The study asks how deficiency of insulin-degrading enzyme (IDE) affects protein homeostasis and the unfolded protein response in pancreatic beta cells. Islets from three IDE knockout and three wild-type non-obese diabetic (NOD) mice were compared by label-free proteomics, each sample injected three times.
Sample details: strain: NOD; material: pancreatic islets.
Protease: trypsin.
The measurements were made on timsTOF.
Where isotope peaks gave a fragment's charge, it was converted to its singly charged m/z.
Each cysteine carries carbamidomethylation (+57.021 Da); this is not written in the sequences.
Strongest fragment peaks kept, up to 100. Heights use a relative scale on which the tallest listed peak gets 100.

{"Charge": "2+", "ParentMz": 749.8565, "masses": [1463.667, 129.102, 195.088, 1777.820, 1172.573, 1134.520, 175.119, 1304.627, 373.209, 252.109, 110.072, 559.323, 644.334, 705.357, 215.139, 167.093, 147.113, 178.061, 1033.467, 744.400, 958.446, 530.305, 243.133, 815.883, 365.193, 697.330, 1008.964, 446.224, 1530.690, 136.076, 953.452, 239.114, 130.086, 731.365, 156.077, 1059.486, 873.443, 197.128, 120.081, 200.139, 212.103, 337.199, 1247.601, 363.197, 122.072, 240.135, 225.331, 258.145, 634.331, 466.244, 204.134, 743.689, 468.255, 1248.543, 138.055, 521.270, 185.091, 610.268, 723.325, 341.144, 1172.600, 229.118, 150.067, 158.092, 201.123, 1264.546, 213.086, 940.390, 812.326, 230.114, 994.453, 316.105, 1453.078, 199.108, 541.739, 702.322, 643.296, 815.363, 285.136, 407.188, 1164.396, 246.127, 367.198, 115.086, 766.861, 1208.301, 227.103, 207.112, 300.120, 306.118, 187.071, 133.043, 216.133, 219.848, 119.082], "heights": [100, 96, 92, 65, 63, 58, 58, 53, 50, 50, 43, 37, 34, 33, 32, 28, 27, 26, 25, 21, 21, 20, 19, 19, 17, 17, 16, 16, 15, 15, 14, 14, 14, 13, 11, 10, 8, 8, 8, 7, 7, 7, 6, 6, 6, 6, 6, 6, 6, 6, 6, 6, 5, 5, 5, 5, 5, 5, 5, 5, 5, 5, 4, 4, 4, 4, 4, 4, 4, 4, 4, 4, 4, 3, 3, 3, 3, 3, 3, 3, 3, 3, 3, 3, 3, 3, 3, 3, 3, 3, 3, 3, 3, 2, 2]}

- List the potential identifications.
  1. GHGLTCEGQPVTSR	99%

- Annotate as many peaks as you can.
  110.072 -> imm. H, 133.043 -> imm. C(cam), 158.092 -> y1-NH3, 167.093 -> a2, 175.119 -> y1, 195.088 -> b2, 252.109 -> b3, 337.199 -> a4, 363.197 -> y3, 365.193 -> b4, 466.244 -> b5, 559.323 -> y5, 744.400 -> y7, 812.326 -> b8, 873.443 -> y8, 940.390 -> b9, 1033.467 -> y9, 1134.520 -> y10, 1247.601 -> y11, 1304.627 -> y12

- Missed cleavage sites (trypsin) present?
  No missed sites.